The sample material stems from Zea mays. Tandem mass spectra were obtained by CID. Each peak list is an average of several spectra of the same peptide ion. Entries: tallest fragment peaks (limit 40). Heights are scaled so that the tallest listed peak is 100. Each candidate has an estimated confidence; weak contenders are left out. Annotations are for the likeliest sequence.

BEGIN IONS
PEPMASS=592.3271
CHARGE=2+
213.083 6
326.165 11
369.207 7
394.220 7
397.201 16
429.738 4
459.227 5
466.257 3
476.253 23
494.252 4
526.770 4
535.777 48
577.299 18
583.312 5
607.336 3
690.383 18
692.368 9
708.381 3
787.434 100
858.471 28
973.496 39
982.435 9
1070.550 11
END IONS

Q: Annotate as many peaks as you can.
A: y4 at 476.253, y5 +T at 577.299, y6 +L at 690.383, y7 +P at 787.434, y7++ at 394.220, y8 +A at 858.471, y8++ at 429.738, y9 +D at 973.496, y10 +P at 1070.550, y10++ at 535.777, b3 +LPD at 326.165, b4 +A at 397.201, b5 +P at 494.252, b6 +L at 607.336, b7 +T at 708.381, y4-NH3 at 459.227, y10-H2O++ at 526.770, a4 at 369.207, a5 at 466.257, parent-H2O++ at 583.312, int. PD at 213.083

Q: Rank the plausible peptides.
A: {"LPDAPLTPGFR": "confident, 99%"}